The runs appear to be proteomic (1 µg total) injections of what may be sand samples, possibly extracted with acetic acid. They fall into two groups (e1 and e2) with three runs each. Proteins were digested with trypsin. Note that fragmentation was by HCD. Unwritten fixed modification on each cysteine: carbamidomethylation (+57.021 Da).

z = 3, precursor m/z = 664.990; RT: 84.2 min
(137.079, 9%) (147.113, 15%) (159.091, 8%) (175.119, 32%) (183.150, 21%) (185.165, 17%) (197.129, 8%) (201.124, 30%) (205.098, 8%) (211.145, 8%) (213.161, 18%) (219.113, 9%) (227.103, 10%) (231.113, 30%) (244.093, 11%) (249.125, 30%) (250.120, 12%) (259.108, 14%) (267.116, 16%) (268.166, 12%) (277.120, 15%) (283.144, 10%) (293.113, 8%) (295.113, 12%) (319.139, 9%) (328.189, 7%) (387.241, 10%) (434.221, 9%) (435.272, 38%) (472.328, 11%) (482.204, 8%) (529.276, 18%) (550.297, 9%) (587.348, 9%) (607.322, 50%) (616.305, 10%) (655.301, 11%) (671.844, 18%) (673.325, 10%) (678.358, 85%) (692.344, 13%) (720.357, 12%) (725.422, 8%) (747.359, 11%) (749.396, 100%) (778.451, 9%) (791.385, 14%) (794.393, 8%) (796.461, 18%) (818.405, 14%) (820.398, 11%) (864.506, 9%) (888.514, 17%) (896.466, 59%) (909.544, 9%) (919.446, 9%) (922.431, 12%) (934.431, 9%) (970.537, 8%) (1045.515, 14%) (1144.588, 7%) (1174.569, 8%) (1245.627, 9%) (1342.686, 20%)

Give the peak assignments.
* 175.12 = y1
* 435.27 = y3
* 550.30 = y4
* 607.32 = y5
* 678.36 = y6
* 749.40 = y7
* 896.47 = y8
* 794.39 = y14 2+
* 277.12 = b2
* 616.31 = b5
* 673.33 = b6
* 820.40 = b7
* 934.43 = b8
* 259.11 = b2-H2O
* 655.30 = b6-H2O
* 249.13 = a2
* 183.15 = int. PL-CO
* 205.10 = int. GF
* 211.15 = int. PL
* 219.11 = int. FA
* 227.10 = int. EP
* 244.09 = int. AGD
* 268.17 = int. PLG
* 319.14 = int. GFN
* 482.20 = int. GFNY
* 529.28 = int. PLGFN
* 692.34 = int. PLGFNY

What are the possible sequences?
- EFEPLGFNYFAAGDFIR	99%

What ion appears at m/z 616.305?
Peak m/z 616.305 -> b5: the first 5 residues (EFEPL), charge 1+.